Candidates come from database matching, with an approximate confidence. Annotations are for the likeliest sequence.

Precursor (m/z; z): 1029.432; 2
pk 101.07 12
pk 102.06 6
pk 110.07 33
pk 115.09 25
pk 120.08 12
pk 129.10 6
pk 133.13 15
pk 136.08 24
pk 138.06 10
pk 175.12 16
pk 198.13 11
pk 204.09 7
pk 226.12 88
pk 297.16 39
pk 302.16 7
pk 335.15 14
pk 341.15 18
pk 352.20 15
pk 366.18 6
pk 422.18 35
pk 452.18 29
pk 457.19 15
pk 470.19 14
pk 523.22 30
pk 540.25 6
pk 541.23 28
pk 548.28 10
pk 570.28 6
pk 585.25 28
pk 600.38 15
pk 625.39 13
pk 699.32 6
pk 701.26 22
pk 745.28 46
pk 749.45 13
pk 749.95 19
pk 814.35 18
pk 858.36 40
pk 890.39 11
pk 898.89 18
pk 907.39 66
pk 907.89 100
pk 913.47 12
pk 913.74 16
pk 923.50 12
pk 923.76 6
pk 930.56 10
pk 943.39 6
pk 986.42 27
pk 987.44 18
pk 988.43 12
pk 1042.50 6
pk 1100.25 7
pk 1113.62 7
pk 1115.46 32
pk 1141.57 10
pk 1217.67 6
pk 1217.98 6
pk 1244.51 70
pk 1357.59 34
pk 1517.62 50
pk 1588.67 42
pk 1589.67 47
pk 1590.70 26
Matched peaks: y14(2+) iso1 at 907.89; int PQ at 226.12; y9 at 1244.51; y14(2+) at 907.39; y11 at 1517.62; y12 iso1 at 1589.67; y5 at 745.28; y12 at 1588.67; y6 at 858.36; int PQA at 297.16; y3 at 422.18; y10 at 1357.59; y8 at 1115.46; b5-H2O at 523.22; b4-H2O at 452.18; b5 at 541.23; y4 at 585.25; y7 at 986.42; imm(Y) at 136.08; b6 at 701.26; int DPQ at 341.15; b7 at 814.35; y14-NH3(2+) at 898.89; y1 at 175.12; int PQAC[+57.0215] at 457.19; y2 at 335.15; b4 at 470.19; imm(Q) at 101.07; int PQ-CO at 198.13; a1 at 102.06; int PQAC[+57.0215]IE at 699.32; int PQAC[+57.0215]I at 570.28; b8 at 943.39
Peptide call: EDPQAC[+57.0215]IEEQLC[+57.0215]YSC[+57.0215]R 0.99
Formula: C82H128N24O32S3 | Theoretical neutral mass: 2056.8289 Da | Matched intensity: 73% | Bond coverage: 13 of 15 | Protein match: Cytoplasmic tRNA 2-thiolation protein 2 (CTU2, Q2VPK5) | Protein positions: 452-467 | Organism: Homo sapiens

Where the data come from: The material is from Homo sapiens. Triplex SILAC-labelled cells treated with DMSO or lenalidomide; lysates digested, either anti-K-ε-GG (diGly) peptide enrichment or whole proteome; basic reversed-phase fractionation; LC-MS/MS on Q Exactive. Recorded for this sample: extract: whole proteome; method: triplex SILAC (light/medium/heavy), basic reversed-phase fractionation, Q Exactive; silac mix: light DMSO, medium lenalidomide 1 uM, heavy lenalidomide 10 uM; fraction: 16. Protein cleavage by trypsin. Method used for fragmentation: HCD.